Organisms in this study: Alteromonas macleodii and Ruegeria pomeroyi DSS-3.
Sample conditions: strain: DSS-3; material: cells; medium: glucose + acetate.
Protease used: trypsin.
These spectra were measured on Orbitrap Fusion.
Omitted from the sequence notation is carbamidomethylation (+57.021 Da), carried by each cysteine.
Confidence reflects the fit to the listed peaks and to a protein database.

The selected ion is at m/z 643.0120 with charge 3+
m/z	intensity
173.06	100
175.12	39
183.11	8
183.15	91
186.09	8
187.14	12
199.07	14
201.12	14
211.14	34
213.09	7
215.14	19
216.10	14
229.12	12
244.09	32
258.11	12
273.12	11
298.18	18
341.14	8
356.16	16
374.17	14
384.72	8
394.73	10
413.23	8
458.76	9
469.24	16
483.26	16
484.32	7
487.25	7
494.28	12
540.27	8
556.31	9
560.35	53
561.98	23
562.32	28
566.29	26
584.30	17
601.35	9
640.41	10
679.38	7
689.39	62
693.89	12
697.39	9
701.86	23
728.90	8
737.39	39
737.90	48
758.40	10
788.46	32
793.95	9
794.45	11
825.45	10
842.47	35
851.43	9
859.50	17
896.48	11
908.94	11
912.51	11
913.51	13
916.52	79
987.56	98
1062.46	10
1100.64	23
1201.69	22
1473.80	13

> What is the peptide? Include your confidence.
#1 DGAPISGQTIAGAVEGSLKR - 99%

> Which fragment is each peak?
173.06 b(2), 175.12 y(1), 183.11 int. IS-H2O, 183.15 int. PI-CO, 186.09 int. GQ, 187.14 int. TI-CO, 201.12 int. IS, 211.14 int. PI, 215.14 int. TI, 216.10 a(3), 229.12 int. VE, 244.09 b(3), 273.12 int. SGQ, 298.18 int. PIS, 341.14 b(4), 374.17 int. SGQT, 394.73 y(7)++, 458.76 y(9)++, 483.26 int. PISGQ, 494.28 y(10)++, 560.35 y(5), 561.98 y(17)+++, 562.32 y(17)+++ M+1, 584.30 int. PISGQT, 601.35 y(12)++, 689.39 y(6), 693.89 y(14)++, 728.90 y(15)-NH3++, 788.46 y(7), 793.95 y(16)++, 794.45 y(16)++ M+1, 842.47 y(17)++, 859.50 y(8), 916.52 y(9), 987.56 y(10), 1100.64 y(11), 1201.69 y(12), 1473.80 y(15)